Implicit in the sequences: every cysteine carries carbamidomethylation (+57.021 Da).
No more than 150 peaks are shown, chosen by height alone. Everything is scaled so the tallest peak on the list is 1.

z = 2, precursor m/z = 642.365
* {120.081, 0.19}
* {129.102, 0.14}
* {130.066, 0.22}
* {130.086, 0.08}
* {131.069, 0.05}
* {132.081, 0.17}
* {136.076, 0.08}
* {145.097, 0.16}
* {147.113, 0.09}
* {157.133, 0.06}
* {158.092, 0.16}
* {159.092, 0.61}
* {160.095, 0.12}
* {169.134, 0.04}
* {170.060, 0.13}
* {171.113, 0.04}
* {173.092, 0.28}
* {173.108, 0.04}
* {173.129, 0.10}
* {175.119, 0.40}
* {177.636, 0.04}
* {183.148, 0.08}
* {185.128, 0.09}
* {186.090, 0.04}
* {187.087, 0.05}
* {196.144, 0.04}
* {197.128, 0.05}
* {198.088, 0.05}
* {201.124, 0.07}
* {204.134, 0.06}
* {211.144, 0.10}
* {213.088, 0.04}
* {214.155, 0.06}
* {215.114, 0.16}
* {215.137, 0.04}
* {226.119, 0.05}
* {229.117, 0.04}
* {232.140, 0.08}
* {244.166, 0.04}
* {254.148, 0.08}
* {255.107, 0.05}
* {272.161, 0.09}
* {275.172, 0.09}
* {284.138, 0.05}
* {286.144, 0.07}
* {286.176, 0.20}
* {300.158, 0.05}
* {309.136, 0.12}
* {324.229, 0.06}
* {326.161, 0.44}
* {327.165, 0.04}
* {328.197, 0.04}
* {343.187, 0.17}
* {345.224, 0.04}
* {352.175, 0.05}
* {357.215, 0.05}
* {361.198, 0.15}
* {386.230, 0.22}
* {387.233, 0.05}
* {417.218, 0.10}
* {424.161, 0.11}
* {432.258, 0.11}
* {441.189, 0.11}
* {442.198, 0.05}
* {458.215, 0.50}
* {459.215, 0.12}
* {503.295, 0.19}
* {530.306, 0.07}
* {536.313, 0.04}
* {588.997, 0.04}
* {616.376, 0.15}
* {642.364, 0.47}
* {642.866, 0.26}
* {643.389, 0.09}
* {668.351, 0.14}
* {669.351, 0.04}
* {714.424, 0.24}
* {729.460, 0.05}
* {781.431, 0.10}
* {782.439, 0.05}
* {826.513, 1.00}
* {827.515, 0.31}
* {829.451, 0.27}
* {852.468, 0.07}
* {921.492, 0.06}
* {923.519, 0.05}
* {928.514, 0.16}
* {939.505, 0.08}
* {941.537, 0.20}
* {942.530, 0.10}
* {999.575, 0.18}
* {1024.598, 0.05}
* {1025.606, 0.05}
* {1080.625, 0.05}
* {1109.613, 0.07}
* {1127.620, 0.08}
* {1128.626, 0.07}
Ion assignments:
175.12 y1 +R
232.14 y2 +G
345.22 y3 +I
432.26 y4 +S
503.30 y5 +A
616.38 y6 +L
729.46 y7 +L
826.51 y8 +P
941.54 y9 +D
343.19 b2 +WR
458.22 b3 +D
668.35 b5 +PL
781.43 b6 +L
852.47 b7 +A
939.51 b8 +S
1109.61 b10 +IG
158.09 y1-NH3
215.11 y2-NH3
328.20 y3-NH3
1080.63 y10-NH3
326.16 b2-NH3
441.19 b3-NH3
921.49 b8-H2O
642.36 p^2
157.13 internal LA-CO
171.11 internal IG
173.13 internal SI-CO
183.15 internal PL-CO
185.13 internal LA
201.12 internal SI
211.14 internal PL
213.09 internal DP
254.15 internal LAS-H2O
272.16 internal LAS
324.23 internal PLL
159.09 W immonium
160.10 W immonium isotope
327.17 b2-NH3 isotope
459.22 b3 isotope
642.87 p^2 isotope
669.35 b5 isotope
782.44 b6 isotope
827.52 y8 isotope
Plausible peptides: {"WRDPLLASIGR": "99%"}
Modifications: none; Explained intensity: 58%; Bond coverage: 9 of 10; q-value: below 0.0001; From protein: Lipid A biosynthesis acyltransferase (msbB, B4EVU1); Location: 46-56; Organism: Proteus mirabilis; Stretches of unproven order: W1-R2

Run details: The study covers Candida albicans and Proteus mirabilis HI4320. The study asks why coinfection of enterocytes with Candida albicans and Proteus mirabilis causes more host cell damage than either microbe alone. For proteomics, P. mirabilis was grown in plain cell culture medium (KBM) or in Candida-conditioned KBM (CCM) for 5 h. Bacterial pellets (proteome) and supernatants (secretome) were analysed to compare hemolysin HpmA abundance. Sample details: strain: HI4320; medium: KBM cell culture medium; treatment: none (unconditioned medium); time: 5 h. The digesting enzyme was trypsin. Measurements were performed with Q Exactive HF as the instrument.